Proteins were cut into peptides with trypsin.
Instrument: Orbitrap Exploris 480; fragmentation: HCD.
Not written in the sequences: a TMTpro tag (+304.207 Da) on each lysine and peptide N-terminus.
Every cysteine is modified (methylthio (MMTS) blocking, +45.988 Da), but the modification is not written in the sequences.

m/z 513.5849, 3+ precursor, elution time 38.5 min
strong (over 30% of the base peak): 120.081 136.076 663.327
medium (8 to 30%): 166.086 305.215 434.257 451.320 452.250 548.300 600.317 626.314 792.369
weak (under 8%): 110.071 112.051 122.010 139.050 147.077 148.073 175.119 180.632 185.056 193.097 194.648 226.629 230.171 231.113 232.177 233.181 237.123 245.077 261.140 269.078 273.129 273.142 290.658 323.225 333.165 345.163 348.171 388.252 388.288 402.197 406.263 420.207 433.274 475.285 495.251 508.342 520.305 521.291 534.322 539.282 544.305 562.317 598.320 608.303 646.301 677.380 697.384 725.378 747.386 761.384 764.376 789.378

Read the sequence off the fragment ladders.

Given a precursor m/z of 513.5849 and a charge of 3+, the neutral mass equals 1537.733 Da.

y ions in order from the C-terminus, measured from water plus a proton (19.018):
y1 451.320: +432.302 = K(+304.21)
y2 600.317: +148.997 = C(+45.99)
y3 747.386: +147.069 = F
From the last y ion up to MH+: 791.35 = an unread stretch

From a start of one proton (1.007), the b ions read from the N-terminal end:
b1 434.257: +433.250 = E with the terminal +304.21
b2 548.300: +114.043 = N
b3 663.327: +115.027 = D
b4 792.369: +129.042 = E
Subtract the last b ion from the whole peptide (MH+, less water): 728.36 = an unread stretch

ENDEFCK matches; calculated mass 1537.740 Da.

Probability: 99%
Fragment matches: 120.081: Imm-F, 245.077: internal DE, 305.215: whole tag, 406.263: a(1), 434.257: b(1), 451.320: y(1), 520.305: a(2), 548.300: b(2), 600.317: y(2), 646.301: b(3)-NH3, 663.327: b(3), 747.386: y(3), 764.376: a(4), 792.369: b(4)